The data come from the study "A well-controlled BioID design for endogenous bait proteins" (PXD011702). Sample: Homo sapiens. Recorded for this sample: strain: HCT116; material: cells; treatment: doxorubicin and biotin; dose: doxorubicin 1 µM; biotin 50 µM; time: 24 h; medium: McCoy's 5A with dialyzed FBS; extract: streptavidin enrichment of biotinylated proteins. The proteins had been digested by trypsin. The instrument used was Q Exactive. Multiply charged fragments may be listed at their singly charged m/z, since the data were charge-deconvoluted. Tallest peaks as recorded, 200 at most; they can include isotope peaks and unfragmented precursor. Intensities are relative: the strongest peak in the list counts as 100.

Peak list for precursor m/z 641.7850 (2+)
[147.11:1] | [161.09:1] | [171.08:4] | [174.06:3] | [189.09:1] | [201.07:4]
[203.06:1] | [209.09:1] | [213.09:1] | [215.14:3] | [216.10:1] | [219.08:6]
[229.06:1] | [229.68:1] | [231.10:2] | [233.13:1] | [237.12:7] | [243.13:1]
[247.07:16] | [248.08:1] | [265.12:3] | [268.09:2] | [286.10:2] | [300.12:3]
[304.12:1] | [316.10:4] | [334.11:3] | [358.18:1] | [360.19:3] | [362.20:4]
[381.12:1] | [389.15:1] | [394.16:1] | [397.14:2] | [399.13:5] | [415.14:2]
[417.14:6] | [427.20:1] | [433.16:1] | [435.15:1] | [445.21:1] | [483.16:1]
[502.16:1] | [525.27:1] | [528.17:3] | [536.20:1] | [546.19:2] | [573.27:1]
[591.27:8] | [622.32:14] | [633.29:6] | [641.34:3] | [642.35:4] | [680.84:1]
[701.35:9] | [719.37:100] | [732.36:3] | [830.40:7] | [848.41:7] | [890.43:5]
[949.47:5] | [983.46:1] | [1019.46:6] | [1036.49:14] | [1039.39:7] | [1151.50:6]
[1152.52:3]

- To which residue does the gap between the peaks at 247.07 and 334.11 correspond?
  They sit 87.04 apart, and that matches serine (S) (residue mass 87.03).

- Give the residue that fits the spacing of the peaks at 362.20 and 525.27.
  Observed difference: 163.07. Matching residue: tyrosine (Y). Residue mass: 163.06.

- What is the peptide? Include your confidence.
  MDSTEPPYSQK
How sure: very strong

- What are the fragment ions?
  147.11,y1
161.09,internal-ST-CO
171.08,internal-ST-H2O
189.09,internal-ST
203.06,internal-DS
213.09,internal-TE-H2O
216.10,internal-SQ
219.08,a2
229.06,b2-H2O
231.10,internal-TE
247.07,b2
248.08,b2 isotope
286.10,internal-DST-H2O
304.12,internal-DST
316.10,b3-H2O
334.11,b3
360.19,y6++
362.20,y3
417.14,b4-H2O
435.15,b4
445.21,internal-PPYS
525.27,y4
546.19,b5-H2O
573.27,internal-PPYSQ
622.32,y5
701.35,y6-H2O
719.37,y6
830.40,y7-H2O
848.41,y7
949.47,y8
1019.46,y9-NH3
1036.49,y9

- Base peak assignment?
  That's y6 at m/z 719.37, in other words the last 6 residues (PPYSQK), charge 1+.

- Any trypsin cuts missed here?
  Zero.

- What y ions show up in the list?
  y1, y3, y4, y5, y6, y7, y8 and y9.

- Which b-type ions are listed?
  b2, b3 and b4.